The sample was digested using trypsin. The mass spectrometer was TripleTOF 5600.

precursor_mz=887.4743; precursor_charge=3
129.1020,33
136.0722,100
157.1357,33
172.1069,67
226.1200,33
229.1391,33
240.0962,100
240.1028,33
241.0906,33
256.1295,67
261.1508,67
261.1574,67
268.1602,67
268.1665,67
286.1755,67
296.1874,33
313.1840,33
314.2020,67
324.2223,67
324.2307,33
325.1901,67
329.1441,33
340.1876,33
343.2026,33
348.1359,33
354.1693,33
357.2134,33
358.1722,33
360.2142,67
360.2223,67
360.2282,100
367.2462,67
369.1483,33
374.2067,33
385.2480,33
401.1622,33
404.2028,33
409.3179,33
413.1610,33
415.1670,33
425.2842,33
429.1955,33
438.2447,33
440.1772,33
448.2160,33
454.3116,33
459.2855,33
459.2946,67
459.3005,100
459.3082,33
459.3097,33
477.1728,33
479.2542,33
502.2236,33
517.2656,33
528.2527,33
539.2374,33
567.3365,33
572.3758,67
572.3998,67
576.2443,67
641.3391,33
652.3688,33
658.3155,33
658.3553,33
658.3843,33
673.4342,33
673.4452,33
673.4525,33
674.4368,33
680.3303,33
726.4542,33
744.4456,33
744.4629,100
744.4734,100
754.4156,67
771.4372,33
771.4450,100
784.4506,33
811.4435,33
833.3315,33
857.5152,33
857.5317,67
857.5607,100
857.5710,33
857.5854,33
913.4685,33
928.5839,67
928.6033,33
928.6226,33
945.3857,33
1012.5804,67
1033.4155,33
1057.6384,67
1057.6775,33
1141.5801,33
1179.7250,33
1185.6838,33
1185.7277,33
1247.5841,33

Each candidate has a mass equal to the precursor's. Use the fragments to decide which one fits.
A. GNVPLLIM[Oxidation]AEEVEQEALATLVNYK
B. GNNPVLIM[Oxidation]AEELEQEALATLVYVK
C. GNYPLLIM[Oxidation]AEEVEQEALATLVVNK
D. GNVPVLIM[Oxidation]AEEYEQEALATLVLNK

(C)
b and y ions matched to peaks: 0 for A, 0 for B, 13 for C and 1 for D.

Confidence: secure
Identified fragments: 129.1020: y1-18 | 261.1574: y2 | 268.1665: internal LAT-18 | 286.1755: internal LAT | 324.2307: internal PLL | 329.1441: internal QEA | 343.2026: y3-17 | 357.2134: internal ALAT | 360.2223: y3 | 374.2067: internal YPL | 415.1670: b4-17 | 429.1955: internal AEEV | 459.2946: y4 | 528.2527: b5-17 | 572.3758: y5 | 641.3391: b6-17 | 658.3553: b6 | 673.4342: y6 | 726.4542: y7-18 | 744.4629: y7 | 754.4156: b7-17 | 771.4372: b7 | 857.5317: y8 | 928.5839: y9 | 1057.6384: y10 | 1185.6838: y11 | 1247.5841: b11